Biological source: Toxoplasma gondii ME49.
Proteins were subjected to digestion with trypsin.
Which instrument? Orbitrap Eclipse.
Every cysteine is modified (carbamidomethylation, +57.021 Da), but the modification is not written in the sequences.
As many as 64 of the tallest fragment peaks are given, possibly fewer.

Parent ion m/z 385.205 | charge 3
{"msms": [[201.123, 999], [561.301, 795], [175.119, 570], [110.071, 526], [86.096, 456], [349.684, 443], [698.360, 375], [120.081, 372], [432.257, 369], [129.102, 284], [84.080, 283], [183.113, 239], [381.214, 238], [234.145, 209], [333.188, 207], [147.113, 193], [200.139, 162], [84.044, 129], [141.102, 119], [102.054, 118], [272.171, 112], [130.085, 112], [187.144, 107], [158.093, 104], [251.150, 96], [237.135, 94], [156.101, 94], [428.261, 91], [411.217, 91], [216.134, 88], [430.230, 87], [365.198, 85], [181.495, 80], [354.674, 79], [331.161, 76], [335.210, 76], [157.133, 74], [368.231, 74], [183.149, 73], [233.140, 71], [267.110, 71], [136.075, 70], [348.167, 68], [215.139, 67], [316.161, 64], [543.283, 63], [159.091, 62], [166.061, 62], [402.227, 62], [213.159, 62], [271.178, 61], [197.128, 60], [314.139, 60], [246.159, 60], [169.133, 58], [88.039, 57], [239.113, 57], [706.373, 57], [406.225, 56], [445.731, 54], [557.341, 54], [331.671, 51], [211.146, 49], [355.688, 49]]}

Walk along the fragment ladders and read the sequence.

The precursor ion at m/z 385.205 carries charge 3+, so its neutral mass is 1152.593 Da.

We read the y series from the C-terminus, starting from water plus a proton (19.018):
y1 175.119: +156.101 = R
y2 246.159: +71.040 = A
y3 333.188: +87.029 = S
y4 432.257: +99.069 = V
y5 561.301: +129.044 = E
y6 698.360: +137.059 = H
Gap between the last y ion and the whole peptide (MH+): 455.24 = an unread stretch

Sequence with mass gaps: <gap 455.24>HEVSAR.

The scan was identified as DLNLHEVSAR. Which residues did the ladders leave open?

455.24: DLNL, 455.238 by calculation
The whole peptide comes to 1152.589 Da, against 1152.593 measured.

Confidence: 99%
Fragment assignments: 84.044 -> imm. E-H2O; 86.096 -> imm. L/I; 88.039 -> a1; 102.054 -> imm. E; 110.071 -> imm. H; 158.093 -> y1-NH3; 175.119 -> y1; 201.123 -> a2; 239.113 -> internal HE-CO; 246.159 -> y2; 251.150 -> internal LH; 267.110 -> internal HE; 316.161 -> y3-NH3; 333.188 -> y3; 349.684 -> y6++; 406.225 -> y7++; 411.217 -> b7++; 432.257 -> y4; 543.283 -> y5-H2O; 561.301 -> y5; 698.360 -> y6